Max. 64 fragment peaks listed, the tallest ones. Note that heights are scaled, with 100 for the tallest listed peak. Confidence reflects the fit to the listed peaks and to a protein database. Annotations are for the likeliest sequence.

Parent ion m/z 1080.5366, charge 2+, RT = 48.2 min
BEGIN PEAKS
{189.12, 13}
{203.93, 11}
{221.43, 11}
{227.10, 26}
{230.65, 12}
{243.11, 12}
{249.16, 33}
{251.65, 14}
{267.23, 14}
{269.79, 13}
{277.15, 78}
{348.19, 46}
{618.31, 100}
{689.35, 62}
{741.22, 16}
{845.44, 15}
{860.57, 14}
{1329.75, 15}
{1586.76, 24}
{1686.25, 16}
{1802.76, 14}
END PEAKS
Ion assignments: 618.31: y6, 689.35: y7, 845.44: y9, 277.15: b2, 348.19: b3, 249.16: a2, 227.10: internal PE
Interpretation: LYAINPEYGFFGVAPGTSEK, 90%
Modified residues: none
Elemental formula: C102H146N22O30
Theoretical neutral mass: 2159.0575 Da
Mass error: +0.5 ppm
Cleavages seen: 5 of 19
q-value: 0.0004
Stretches of unproven order: L1-Y2, I4-F11, G12-V13, P15-K20

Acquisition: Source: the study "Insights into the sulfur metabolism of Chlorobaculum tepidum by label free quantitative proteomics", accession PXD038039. Species of origin: Chlorobaculum tepidum TLS. Protein cleavage by trypsin. Fragmented by HCD.